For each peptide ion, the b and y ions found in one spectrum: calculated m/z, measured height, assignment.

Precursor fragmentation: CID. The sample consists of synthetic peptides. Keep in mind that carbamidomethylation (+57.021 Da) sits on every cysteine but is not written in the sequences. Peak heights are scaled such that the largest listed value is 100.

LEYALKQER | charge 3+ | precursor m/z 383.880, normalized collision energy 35
- 175.119:3 = y(1)
- 216.614:7 = y(3)++
- 243.134:61 = b(2)
- 280.661:3 = y(4)++
- 304.162:2 = y(2)
- 337.203:11 = y(5)++
- 359.710:1 = b(6)++
- 372.722:25 = y(6)++
- 406.197:3 = b(3)
- 432.220:10 = y(3)
- 454.253:10 = y(7)++
- 477.234:3 = b(4)
- 488.261:2 = b(8)++
- 518.775:100 = y(8)++
- 560.315:4 = y(4)
- 590.318:2 = b(5)
- 673.399:3 = y(5)
- 718.413:1 = b(6)
- 744.436:1 = y(6)
- 846.472:1 = b(7)

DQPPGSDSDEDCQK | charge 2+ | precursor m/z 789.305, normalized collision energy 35
- 244.093:1 = b(2)
- 275.171:1 = y(2)
- 341.146:1 = b(3)
- 435.202:1 = y(3)
- 438.198:1 = b(4)
- 495.220:1 = b(5)
- 498.682:1 = y(8)++
- 542.198:1 = y(9)++
- 550.229:1 = y(4)
- 582.252:1 = b(6)
- 619.236:1 = y(11)++
- 667.762:100 = y(12)++
- 679.272:1 = y(5)
- 697.279:1 = b(7)
- 731.791:1 = y(13)++
- 794.299:1 = y(6)
- 881.331:1 = y(7)
- 899.338:1 = b(9)
- 996.357:1 = y(8)
- 1028.380:1 = b(10)
- 1083.390:1 = y(9)
- 1140.411:1 = y(10)
- 1143.407:1 = b(11)
- 1237.464:3 = y(11)
- 1303.438:1 = b(12)
- 1334.516:4 = y(12)
- 1431.496:1 = b(13)

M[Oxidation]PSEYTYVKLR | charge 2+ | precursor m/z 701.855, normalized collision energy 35
- 245.095:18 = b(2)
- 288.203:20 = y(2)
- 332.127:5 = b(3)
- 390.242:3 = y(6)++
- 416.298:34 = y(3)
- 461.170:11 = b(4)
- 471.774:17 = y(7)++
- 515.366:29 = y(4)
- 536.295:9 = y(8)++
- 558.258:5 = b(9)++
- 579.811:100 = y(9)++
- 614.800:7 = b(10)++
- 624.233:14 = b(5)
- 628.338:42 = y(10)++
- 678.430:40 = y(5)
- 725.281:8 = b(6)
- 779.477:52 = y(6)
- 888.344:6 = b(7)
- 942.541:85 = y(7)
- 987.413:13 = b(8)
- 1071.583:63 = y(8)
- 1115.508:6 = b(9)
- 1158.615:43 = y(9)
- 1228.592:11 = b(10)
- 1255.668:12 = y(10)

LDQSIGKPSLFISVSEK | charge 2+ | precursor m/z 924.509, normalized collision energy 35
- 276.155:1 = y(2)
- 357.177:2 = b(3)
- 363.187:7 = y(3)
- 420.235:1 = b(8)++
- 444.209:4 = b(4)
- 462.256:3 = y(4)
- 505.282:1 = y(9)++
- 520.293:1 = b(10)++
- 549.288:12 = y(5)
- 557.293:5 = b(5)
- 614.314:3 = b(6)
- 617.856:1 = y(11)++
- 646.366:1 = y(12)++
- 650.369:1 = b(12)++
- 662.372:6 = y(6)
- 693.885:1 = b(13)++
- 702.909:2 = y(13)++
- 742.409:4 = b(7)
- 743.419:5 = b(14)++
- 746.424:3 = y(14)++
- 786.935:1 = b(15)++
- 809.440:7 = y(7)
- 810.454:40 = y(15)++
- 839.462:1 = b(8)
- 851.457:1 = b(16)++
- 867.967:6 = y(16)++
- 922.524:1 = y(8)
- 926.494:1 = b(9)
- 1009.556:3 = y(9)
- 1039.578:3 = b(10)
- 1106.609:100 = y(10)
- 1186.647:4 = b(11)
- 1234.704:9 = y(11)
- 1291.726:44 = y(12)
- 1299.731:7 = b(12)
- 1386.763:2 = b(13)
- 1404.810:5 = y(13)
- 1485.831:5 = b(14)
- 1491.842:3 = y(14)
- 1572.863:2 = b(15)
- 1619.900:1 = y(15)
- 1701.906:2 = b(16)

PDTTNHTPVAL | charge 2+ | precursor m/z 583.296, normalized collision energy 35
- 203.139:7 = y(2)
- 213.087:6 = b(2)
- 302.207:1 = y(3)
- 314.135:4 = b(3)
- 319.187:1 = y(6)++
- 333.646:1 = b(6)++
- 376.208:1 = y(7)++
- 384.170:3 = b(7)++
- 399.260:14 = y(4)
- 415.182:2 = b(4)
- 426.732:1 = y(8)++
- 432.696:5 = b(8)++
- 477.256:1 = y(9)++
- 482.230:63 = b(9)++
- 500.308:17 = y(5)
- 517.749:100 = b(10)++
- 529.225:2 = b(5)
- 534.770:1 = y(10)++
- 637.367:2 = y(6)
- 666.284:9 = b(6)
- 751.410:5 = y(7)
- 767.332:18 = b(7)
- 852.457:2 = y(8)
- 864.385:1 = b(8)
- 953.505:5 = y(9)
- 963.453:24 = b(9)
- 1034.490:7 = b(10)
- 1068.532:1 = y(10)

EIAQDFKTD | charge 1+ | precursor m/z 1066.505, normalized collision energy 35
- 314.171:1 = b(3)
- 363.187:14 = y(3)
- 442.230:3 = b(4)
- 510.256:45 = y(4)
- 557.257:14 = b(5)
- 625.283:19 = y(5)
- 704.325:41 = b(6)
- 753.341:10 = y(6)
- 824.378:44 = y(7)
- 832.420:26 = b(7)
- 933.468:100 = b(8)
- 937.463:12 = y(8)

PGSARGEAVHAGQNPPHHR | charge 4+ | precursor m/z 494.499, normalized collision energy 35
- 155.081:1 = b(2)
- 156.593:1 = y(2)++
- 175.119:15 = y(1)
- 215.119:1 = y(5)+++
- 225.122:6 = y(3)++
- 235.130:2 = b(5)++
- 242.114:1 = b(3)
- 253.133:1 = y(6)+++
- 263.640:1 = b(6)++
- 273.648:7 = y(4)++
- 312.178:12 = y(2)
- 313.151:18 = b(4)
- 314.827:2 = y(8)+++
- 321.498:1 = b(10)+++
- 322.175:63 = y(5)++
- 328.162:6 = b(7)++
- 345.177:3 = b(11)+++
- 363.680:10 = b(8)++
- 364.184:10 = b(12)+++
- 379.196:7 = y(6)++
- 384.192:72 = y(10)+++
- 406.871:11 = b(13)+++
- 413.214:10 = b(9)++
- 417.215:15 = y(11)+++
- 440.894:10 = y(12)+++
- 443.226:2 = y(7)++
- 444.885:41 = b(14)+++
- 449.237:14 = y(3)
- 469.252:8 = b(5)
- 471.736:39 = y(8)++
- 477.236:20 = b(15)+++
- 481.744:40 = b(10)++
- 483.908:13 = y(13)+++
- 502.915:3 = y(14)+++
- 507.255:39 = y(9)++
- 509.587:3 = b(16)+++
- 517.262:23 = b(11)++
- 526.273:3 = b(6)
- 545.773:8 = b(12)++
- 546.290:47 = y(4)
- 554.949:1 = y(15)+++
- 555.273:8 = b(17)+++
- 575.784:16 = y(10)++
- 578.628:2 = y(16)+++
- 600.959:43 = b(18)+++
- 607.639:14 = y(17)+++
- 609.802:25 = b(13)++
- 625.318:6 = y(11)++
- 626.646:40 = y(18)+++
- 643.342:38 = y(5)
- 655.316:9 = b(7)
- 660.837:4 = y(12)++
- 666.824:100 = b(14)++
- 715.350:1 = b(15)++
- 725.358:1 = y(13)++
- 726.353:9 = b(8)
- 753.869:1 = y(14)++
- 757.385:8 = y(6)
- 763.877:1 = b(16)++
- 825.421:35 = b(9)
- 832.406:16 = b(17)++
- 885.444:1 = y(7)
- 910.954:1 = y(17)++
- 942.465:3 = y(8)
- 962.480:1 = b(10)
- 1013.502:1 = y(9)
- 1033.517:1 = b(11)
- 1218.597:1 = b(13)

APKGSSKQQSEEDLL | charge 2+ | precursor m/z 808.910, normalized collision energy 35
- 245.186:1 = y(2)
- 297.192:3 = b(3)
- 354.214:2 = b(4)
- 360.213:1 = y(3)
- 392.719:1 = b(8)++
- 441.246:4 = b(5)
- 489.255:2 = y(4)
- 500.265:1 = b(10)++
- 528.278:4 = b(6)
- 545.275:2 = y(9)++
- 564.786:5 = b(11)++
- 618.298:1 = y(5)
- 629.307:17 = b(12)++
- 632.307:1 = y(11)++
- 656.373:11 = b(7)
- 660.818:3 = y(12)++
- 686.821:78 = b(13)++
- 705.330:2 = y(6)
- 724.865:51 = y(13)++
- 743.363:100 = b(14)++
- 773.391:13 = y(14)++
- 784.431:7 = b(8)
- 833.389:3 = y(7)
- 912.490:18 = b(9)
- 961.447:5 = y(8)
- 999.522:6 = b(10)
- 1089.542:4 = y(9)
- 1128.564:11 = b(11)
- 1176.574:4 = y(10)
- 1257.607:3 = b(12)
- 1263.606:3 = y(11)
- 1320.628:16 = y(12)
- 1372.634:2 = b(13)
- 1448.723:3 = y(13)
- 1485.718:1 = b(14)
- 1545.776:1 = y(14)

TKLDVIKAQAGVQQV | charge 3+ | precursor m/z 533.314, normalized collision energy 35
- 172.121:1 = b(3)++
- 230.150:1 = b(2)
- 246.145:6 = y(2)
- 279.168:1 = b(5)++
- 335.710:1 = b(6)++
- 343.234:1 = b(3)
- 374.203:4 = y(3)
- 399.758:5 = b(7)++
- 435.276:2 = b(8)++
- 464.764:1 = y(9)++
- 473.272:1 = y(4)
- 499.306:8 = b(9)++
- 534.824:1 = b(10)++
- 557.329:2 = b(5)
- 563.335:6 = b(11)++
- 570.840:1 = y(11)++
- 601.330:2 = y(6)
- 612.869:52 = b(12)++
- 628.354:1 = y(12)++
- 670.413:9 = b(6)
- 676.898:75 = b(13)++
- 684.896:2 = y(13)++
- 729.389:1 = y(7)
- 740.928:100 = b(14)++
- 748.943:1 = y(14)++
- 798.508:1 = b(7)
- 800.426:2 = y(8)
- 869.545:1 = b(8)
- 928.521:1 = y(9)
- 997.604:1 = b(9)
- 1041.605:1 = y(10)
- 1068.641:1 = b(10)
- 1125.663:1 = b(11)
- 1140.674:1 = y(11)
- 1224.731:1 = b(12)
- 1255.700:1 = y(12)

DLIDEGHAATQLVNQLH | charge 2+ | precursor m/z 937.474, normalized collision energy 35
- 269.161:4 = y(2)
- 342.202:5 = b(3)
- 397.219:6 = y(3)
- 426.198:1 = b(8)++
- 457.229:5 = b(4)
- 461.717:1 = b(9)++
- 511.262:48 = y(4)
- 512.241:17 = b(10)++
- 512.283:17 = y(9)++
- 576.270:5 = b(11)++
- 586.272:4 = b(5)
- 610.331:29 = y(5)
- 616.331:7 = y(11)++
- 632.812:16 = b(12)++
- 643.293:4 = b(6)
- 644.841:6 = y(12)++
- 682.346:10 = b(13)++
- 709.363:35 = y(13)++
- 723.415:35 = y(6)
- 739.368:8 = b(14)++
- 766.876:17 = y(14)++
- 780.352:52 = b(7)
- 803.397:40 = b(15)++
- 823.418:45 = y(15)++
- 851.389:100 = b(8)
- 851.473:100 = y(7)
- 859.939:30 = b(16)++
- 879.960:58 = y(16)++
- 922.427:53 = b(9)
- 952.521:35 = y(8)
- 1023.474:90 = b(10)
- 1023.558:90 = y(9)
- 1094.595:61 = y(10)
- 1151.533:33 = b(11)
- 1231.654:21 = y(11)
- 1264.617:43 = b(12)
- 1288.676:27 = y(12)
- 1363.685:67 = b(13)
- 1417.718:6 = y(13)
- 1477.728:16 = b(14)
- 1532.745:8 = y(14)
- 1605.787:20 = b(15)
- 1645.829:1 = y(15)
- 1718.871:47 = b(16)

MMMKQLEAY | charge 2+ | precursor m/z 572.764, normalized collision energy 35
- 182.081:29 = y(1)
- 253.118:41 = y(2)
- 261.615:1 = b(4)++
- 263.088:25 = b(2)
- 376.203:1 = y(6)++
- 382.161:9 = y(3)
- 382.187:9 = b(6)++
- 394.129:9 = b(3)
- 441.723:4 = y(7)++
- 446.708:15 = b(7)++
- 482.227:96 = b(8)++
- 495.245:4 = y(4)
- 507.243:5 = y(8)++
- 522.224:4 = b(4)
- 623.304:6 = y(5)
- 650.282:6 = b(5)
- 751.398:25 = y(6)
- 763.366:39 = b(6)
- 882.439:80 = y(7)
- 892.409:100 = b(7)
- 963.446:87 = b(8)
- 1013.479:12 = y(8)

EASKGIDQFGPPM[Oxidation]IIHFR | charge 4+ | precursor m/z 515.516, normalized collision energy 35
- 153.754:1 = y(3)+++
- 175.119:2 = y(1)
- 201.087:2 = b(2)
- 229.143:1 = y(5)+++
- 230.127:1 = y(3)++
- 237.121:1 = b(5)++
- 278.155:1 = y(6)+++
- 288.119:3 = b(3)
- 310.506:1 = y(7)+++
- 322.187:1 = y(2)
- 342.857:9 = y(8)+++
- 343.211:9 = y(5)++
- 351.177:2 = b(7)++
- 361.864:15 = y(9)+++
- 415.206:2 = b(8)++
- 416.214:1 = b(4)
- 453.573:6 = y(11)+++
- 459.246:5 = y(3)
- 465.255:22 = y(7)++
- 473.235:5 = b(5)
- 491.915:13 = y(12)+++
- 529.610:1 = y(13)+++
- 542.292:100 = y(9)++
- 548.617:4 = y(14)+++
- 565.777:1 = b(11)++
- 572.330:2 = y(4)
- 579.959:1 = b(16)+++
- 586.320:3 = b(6)
- 591.315:2 = y(15)+++
- 614.304:3 = b(12)++
- 615.826:28 = y(10)++
- 620.326:4 = y(16)+++
- 644.005:4 = y(17)+++
- 679.856:5 = y(11)++
- 685.414:2 = y(5)
- 687.822:1 = b(13)++
- 701.346:2 = b(7)
- 737.369:1 = y(12)++
- 744.364:1 = b(14)++
- 822.422:1 = y(14)++
- 829.405:1 = b(8)
- 832.450:1 = y(6)
- 869.435:1 = b(16)++
- 886.469:1 = y(15)++
- 929.503:1 = y(7)
- 929.985:1 = y(16)++
- 942.969:1 = b(17)++
- 965.504:1 = y(17)++
- 1033.495:1 = b(10)

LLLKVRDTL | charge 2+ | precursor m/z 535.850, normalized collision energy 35
- 227.175:29 = b(2)
- 233.150:12 = y(2)
- 284.215:1 = b(5)++
- 302.177:1 = y(5)++
- 340.259:8 = b(3)
- 348.177:2 = y(3)
- 362.266:2 = b(6)++
- 366.224:13 = y(6)++
- 419.779:43 = b(7)++
- 422.766:100 = y(7)++
- 468.354:3 = b(4)
- 470.303:29 = b(8)++
- 479.308:66 = y(8)++
- 504.278:23 = y(4)
- 567.423:6 = b(5)
- 603.346:62 = y(5)
- 723.524:2 = b(6)
- 731.441:51 = y(6)
- 838.551:11 = b(7)
- 844.525:57 = y(7)
- 939.599:1 = b(8)
- 957.609:2 = y(8)

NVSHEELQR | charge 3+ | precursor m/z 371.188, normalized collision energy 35
- 152.092:1 = y(2)++
- 175.119:1 = y(1)
- 208.634:1 = y(3)++
- 214.119:12 = b(2)
- 219.608:1 = b(4)++
- 273.156:1 = y(4)++
- 284.130:1 = b(5)++
- 301.151:1 = b(3)
- 303.178:6 = y(2)
- 337.677:2 = y(5)++
- 348.651:1 = b(6)++
- 405.193:1 = b(7)++
- 406.206:3 = y(6)++
- 416.262:3 = y(3)
- 438.210:1 = b(4)
- 449.723:100 = y(7)++
- 469.222:1 = b(8)++
- 499.257:17 = y(8)++
- 545.304:1 = y(4)
- 567.252:1 = b(5)
- 674.347:1 = y(5)
- 696.295:1 = b(6)
- 809.379:1 = b(7)
- 811.406:1 = y(6)